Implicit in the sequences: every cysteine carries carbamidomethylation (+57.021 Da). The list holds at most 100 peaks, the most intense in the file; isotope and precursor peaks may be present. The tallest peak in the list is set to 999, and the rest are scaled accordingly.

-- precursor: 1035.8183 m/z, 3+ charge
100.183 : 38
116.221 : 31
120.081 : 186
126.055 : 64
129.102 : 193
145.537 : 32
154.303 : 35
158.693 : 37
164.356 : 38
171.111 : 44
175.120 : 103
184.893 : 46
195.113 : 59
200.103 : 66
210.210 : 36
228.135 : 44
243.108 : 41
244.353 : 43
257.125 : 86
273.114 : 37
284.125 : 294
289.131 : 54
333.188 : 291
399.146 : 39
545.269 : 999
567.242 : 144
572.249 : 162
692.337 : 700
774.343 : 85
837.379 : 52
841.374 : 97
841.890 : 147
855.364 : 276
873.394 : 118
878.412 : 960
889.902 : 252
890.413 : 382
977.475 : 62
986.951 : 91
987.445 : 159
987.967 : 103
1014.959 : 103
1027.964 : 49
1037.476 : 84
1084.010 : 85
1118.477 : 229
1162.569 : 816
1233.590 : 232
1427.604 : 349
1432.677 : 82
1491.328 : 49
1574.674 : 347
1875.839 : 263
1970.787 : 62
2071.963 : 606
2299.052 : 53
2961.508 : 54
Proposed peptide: CKPADPADPTSSEAFVAQAGQVWFPDSAR
How sure: confident
Alternatives: none
Monoisotopic mass: 3104.4298 Da
Precursor error: +1.1 ppm
Intensity explained: 62%
Bond coverage: 14 of 28
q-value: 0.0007
Taxon: Trypanosoma brucei
Observed mass: 3104.433 Da
Order not shown by the fragments: C1-K2, P3-D5, P6-D8, P9-A14, A17-Q18, G20-Q21, P25-D26, S27-A28
Fragment annotation:
- F immonium, 120.08
- internal-VA, 171.11
- y1, 175.12
- internal-AQ, 200.10
- internal-QV, 228.14
- internal-QAG, 257.13
- internal-PAD, 284.13
- b2, 289.13
- y3, 333.19
- y5, 545.27
- internal-PADPAD, 567.24
- b5, 572.25
- y6, 692.34
- b16²⁺, 837.38
- b8, 855.36
- y7, 878.41
- y8, 977.48
- y10, 1162.57
- y11, 1233.59
- b14, 1427.60
- y13, 1432.68
- b15, 1574.67

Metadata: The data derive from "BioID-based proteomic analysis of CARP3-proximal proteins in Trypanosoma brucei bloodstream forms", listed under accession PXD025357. Biological source: Trypanosoma brucei. Protease for the digest: trypsin. Source instrument: Q Exactive. Multiply charged fragments may be listed at their singly charged m/z, since the data were charge-deconvoluted.